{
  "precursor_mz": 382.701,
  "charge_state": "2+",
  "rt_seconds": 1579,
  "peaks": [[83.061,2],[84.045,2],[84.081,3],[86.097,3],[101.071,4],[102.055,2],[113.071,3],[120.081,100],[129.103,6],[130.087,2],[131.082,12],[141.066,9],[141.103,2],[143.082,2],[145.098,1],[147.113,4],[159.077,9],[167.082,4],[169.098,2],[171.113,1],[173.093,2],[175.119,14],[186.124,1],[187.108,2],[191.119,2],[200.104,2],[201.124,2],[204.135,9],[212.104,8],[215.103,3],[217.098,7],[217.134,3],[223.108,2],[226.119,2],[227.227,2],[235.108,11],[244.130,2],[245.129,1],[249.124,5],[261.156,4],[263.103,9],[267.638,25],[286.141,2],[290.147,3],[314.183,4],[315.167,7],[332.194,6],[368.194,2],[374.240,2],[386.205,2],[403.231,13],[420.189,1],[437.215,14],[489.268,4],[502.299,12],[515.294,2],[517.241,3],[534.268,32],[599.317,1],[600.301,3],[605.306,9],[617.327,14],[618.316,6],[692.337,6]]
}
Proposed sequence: FDVAQGK, 99%
PTMs: none | Monoisotopic mass: 763.3865 Da | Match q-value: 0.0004 | Measured neutral mass: 763.387 Da
Fragment ions: 147.113 (y1), 204.135 (y2), 332.194 (y3), 403.231 (y4), 502.299 (y5), 617.327 (y6), 263.103 (b2), 129.103 (y1-H2O), 130.087 (y1-NH3), 186.124 (y2-H2O), 187.108 (y2-NH3), 314.183 (y3-H2O), 315.167 (y3-NH3), 386.205 (y4-NH3), 599.317 (y6-H2O), 600.301 (y6-NH3), 235.108 (a2), 171.113 (VA internal), 200.104 (AQ internal), 215.103 (DV internal), 286.141 (DVA internal), 84.045 (imm. Q-NH3), 84.081 (imm. K-NH3), 101.071 (imm. Q), 120.081 (imm. F)
Another precursor seems to contribute: ASAPFDR (2+), giving 159.077 (b2), 175.119 (y1), 290.147 (y2), 437.215 (y3), 534.268 (y4), 605.306 (y5), 692.337 (y6)

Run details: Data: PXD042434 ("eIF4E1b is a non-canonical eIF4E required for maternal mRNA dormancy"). The sample was taken from Danio rerio. The digestion used trypsin. Fragmentation: HCD.